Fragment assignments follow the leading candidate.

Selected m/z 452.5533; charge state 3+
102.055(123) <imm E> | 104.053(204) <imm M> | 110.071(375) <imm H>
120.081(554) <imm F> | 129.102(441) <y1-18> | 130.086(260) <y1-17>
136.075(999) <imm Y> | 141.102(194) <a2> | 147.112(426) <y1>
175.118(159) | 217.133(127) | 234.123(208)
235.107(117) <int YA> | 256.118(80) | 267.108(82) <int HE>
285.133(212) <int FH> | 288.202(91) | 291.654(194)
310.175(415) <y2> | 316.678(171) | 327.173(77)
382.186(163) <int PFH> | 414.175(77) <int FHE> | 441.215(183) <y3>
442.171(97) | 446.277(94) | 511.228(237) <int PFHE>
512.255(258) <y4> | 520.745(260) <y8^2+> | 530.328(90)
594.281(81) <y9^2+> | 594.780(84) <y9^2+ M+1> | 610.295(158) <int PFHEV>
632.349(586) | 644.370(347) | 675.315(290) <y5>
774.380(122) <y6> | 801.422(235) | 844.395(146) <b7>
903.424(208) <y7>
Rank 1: APFHEVYAMYK
Estimated confidence: confident, 99%
Alternative assignments: nothing close
Calculated mass: 1354.6380 Da
Mass error: +0.1 ppm
Matched intensity: 72%

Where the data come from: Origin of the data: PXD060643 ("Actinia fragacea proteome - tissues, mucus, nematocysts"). Origin (species): Actinia fragacea. Sample conditions: material: nematocysts; extract: SDT buffer protein extract, trypsin digest. Protease: trypsin. Instrument = Q Exactive HF.